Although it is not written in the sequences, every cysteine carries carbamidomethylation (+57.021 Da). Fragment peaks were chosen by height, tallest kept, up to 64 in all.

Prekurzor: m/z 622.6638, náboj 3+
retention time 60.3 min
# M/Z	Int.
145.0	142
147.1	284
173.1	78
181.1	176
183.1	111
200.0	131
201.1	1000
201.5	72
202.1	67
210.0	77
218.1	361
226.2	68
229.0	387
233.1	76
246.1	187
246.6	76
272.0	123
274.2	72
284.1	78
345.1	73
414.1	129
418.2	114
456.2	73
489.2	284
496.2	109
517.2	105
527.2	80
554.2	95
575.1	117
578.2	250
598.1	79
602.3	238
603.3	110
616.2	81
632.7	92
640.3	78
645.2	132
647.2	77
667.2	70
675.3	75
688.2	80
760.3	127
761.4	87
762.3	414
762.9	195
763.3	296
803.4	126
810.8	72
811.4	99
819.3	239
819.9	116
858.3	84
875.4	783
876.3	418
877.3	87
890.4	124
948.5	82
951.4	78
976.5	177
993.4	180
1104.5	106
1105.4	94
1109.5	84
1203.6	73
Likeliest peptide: DLLFRDDTKCLASIAK 99%
Modified residues: only the fixed ones; Molecular formula: C81H136N22O26S; Calculated mass: 1864.9717 Da; Matched intensity: 60%; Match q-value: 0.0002
What each peak is: y1 (147.1), y2-H2O (200.0), a2 (201.1), y2 (218.1), b2 (229.0), y4 (418.2), y5 or b4 (489.2), y9++ (496.2), y10++ (554.2), y6 (602.3), y6 M+1 (603.3), b10++ (632.7), b5 (645.2), b6 (760.3), y7 (762.3), y13++ (762.9), y14++ (819.3), b7-NH3 (858.3), b7 (875.4), b7 M+1 (876.3), y8 (890.4), b8 (976.5), b9 (1104.5), b9 M+1 (1105.4), y11-H2O (1203.6)

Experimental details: The proteins were cleaved with trypsin. Fragmentation was done with HCD. Low-resolution MS/MS; allow 0.5 m/z on fragment masses.